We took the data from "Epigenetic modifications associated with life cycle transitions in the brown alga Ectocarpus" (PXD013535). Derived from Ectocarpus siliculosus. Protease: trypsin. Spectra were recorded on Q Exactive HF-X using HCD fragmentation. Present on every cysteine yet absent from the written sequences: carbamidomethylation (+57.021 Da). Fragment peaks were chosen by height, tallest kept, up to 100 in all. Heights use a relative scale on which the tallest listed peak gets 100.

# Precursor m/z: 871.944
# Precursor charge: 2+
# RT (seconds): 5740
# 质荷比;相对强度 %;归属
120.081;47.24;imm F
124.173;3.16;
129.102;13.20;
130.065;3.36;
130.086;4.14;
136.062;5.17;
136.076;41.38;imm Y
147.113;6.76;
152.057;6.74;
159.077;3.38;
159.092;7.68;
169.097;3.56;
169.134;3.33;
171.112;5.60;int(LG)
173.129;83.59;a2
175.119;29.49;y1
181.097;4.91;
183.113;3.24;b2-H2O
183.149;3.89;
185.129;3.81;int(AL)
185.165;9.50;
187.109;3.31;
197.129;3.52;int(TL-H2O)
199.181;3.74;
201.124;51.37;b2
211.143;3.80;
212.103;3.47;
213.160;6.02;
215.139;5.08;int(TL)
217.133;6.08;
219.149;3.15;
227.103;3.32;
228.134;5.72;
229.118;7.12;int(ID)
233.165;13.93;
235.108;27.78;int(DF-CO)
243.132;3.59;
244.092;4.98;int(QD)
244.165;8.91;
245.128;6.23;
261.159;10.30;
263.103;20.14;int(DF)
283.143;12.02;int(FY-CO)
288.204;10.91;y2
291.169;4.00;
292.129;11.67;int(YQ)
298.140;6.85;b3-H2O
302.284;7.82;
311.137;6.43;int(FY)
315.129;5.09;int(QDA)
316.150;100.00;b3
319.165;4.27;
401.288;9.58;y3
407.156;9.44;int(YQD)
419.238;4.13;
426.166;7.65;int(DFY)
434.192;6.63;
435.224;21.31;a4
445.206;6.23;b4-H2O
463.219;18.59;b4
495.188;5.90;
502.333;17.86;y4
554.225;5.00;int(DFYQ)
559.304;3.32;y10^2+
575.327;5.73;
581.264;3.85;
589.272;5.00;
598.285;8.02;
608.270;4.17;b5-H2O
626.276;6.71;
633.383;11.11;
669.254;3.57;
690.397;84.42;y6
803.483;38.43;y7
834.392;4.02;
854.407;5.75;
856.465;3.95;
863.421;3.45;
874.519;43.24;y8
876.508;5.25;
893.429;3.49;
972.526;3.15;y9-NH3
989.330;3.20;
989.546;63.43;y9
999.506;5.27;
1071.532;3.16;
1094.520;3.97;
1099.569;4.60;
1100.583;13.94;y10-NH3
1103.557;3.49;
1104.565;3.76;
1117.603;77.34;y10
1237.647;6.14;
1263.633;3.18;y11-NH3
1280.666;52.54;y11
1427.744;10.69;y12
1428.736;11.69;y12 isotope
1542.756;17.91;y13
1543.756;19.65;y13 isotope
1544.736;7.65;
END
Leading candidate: SIDFYQDALGMTLLR (confident)
Modified residues: none
Formula: C78H123N19O24S
Monoisotopic mass: 1741.8709 Da
Share of listed intensity explained: 77%
Bond coverage: 12 of 14
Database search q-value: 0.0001
Taxon: Ectocarpus siliculosus
Neutral mass: 1741.873 Da
Order not fixed by the main ion series: S1-I2, G10-M11